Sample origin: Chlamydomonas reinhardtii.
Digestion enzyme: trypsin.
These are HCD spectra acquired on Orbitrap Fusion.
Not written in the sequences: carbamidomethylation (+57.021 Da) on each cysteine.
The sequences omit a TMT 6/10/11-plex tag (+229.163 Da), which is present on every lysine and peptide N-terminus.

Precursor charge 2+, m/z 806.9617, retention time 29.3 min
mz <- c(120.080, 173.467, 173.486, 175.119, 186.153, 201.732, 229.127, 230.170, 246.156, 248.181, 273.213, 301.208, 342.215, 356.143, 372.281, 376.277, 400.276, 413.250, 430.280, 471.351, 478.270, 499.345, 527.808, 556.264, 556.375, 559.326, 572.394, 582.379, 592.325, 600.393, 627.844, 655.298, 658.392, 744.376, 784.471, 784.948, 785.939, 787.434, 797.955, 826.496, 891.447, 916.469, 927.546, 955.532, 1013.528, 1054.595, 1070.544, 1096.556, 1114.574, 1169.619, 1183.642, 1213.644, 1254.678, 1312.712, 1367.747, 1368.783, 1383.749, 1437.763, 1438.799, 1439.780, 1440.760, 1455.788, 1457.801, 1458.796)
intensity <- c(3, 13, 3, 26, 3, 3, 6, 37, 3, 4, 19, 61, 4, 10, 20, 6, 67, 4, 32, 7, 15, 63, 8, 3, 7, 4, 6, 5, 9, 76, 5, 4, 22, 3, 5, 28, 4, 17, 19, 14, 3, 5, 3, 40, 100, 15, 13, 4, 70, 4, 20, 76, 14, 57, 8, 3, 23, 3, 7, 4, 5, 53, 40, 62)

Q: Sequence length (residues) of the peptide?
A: Residues: 13.

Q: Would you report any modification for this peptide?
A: No.

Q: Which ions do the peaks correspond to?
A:
| m/z | ion |
|---|---|
| 175.119 | y1 +R |
| 246.156 | y2 +A |
| 430.280 | y4 +AL |
| 559.326 | y5 +E |
| 658.392 | y6 +V |
| 787.434 | y7 +E |
| 916.469 | y8 +E |
| 1013.528 | y9 +P |
| 1114.574 | y10 +T |
| 1213.644 | y11 +V |
| 1312.712 | y12 +V |
| 301.208 | b1 +A |
| 400.276 | b2 +V |
| 499.345 | b3 +V |
| 600.393 | b4 +T |
| 826.496 | b6 +PE |
| 955.532 | b7 +E |
| 1054.595 | b8 +V |
| 1183.642 | b9 +E |
| 1254.678 | b10 +A |
| 1438.799 | b12 +LA |
| 229.127 | y2-NH3 |
| 342.215 | y3-NH3 |
| 413.250 | y4-NH3 |
| 1096.556 | y10-H2O |
| 582.379 | b4-H2O |
| 273.213 | a1 |
| 372.281 | a2 |
| 471.351 | a3 |
| 572.394 | a4 |
| 797.955 | p-H2O++ |
| 356.143 | int. PEE |
| 655.298 | int. PEEVEA |
| 230.170 | whole tag |

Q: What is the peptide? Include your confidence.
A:
- AVVTPEEVEALAR: confident, 99%

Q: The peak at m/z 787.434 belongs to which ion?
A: m/z 787.434 represents y7, namely the last 7 residues (EVEALAR), charge 1+.

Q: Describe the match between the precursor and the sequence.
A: Theory gives m/z 806.9590; the error is then +3.3 ppm.

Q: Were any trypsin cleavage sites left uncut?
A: None.

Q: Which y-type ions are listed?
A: y1, y2, y4, y5, y6, y7, y8, y9, y10, y11 and y12.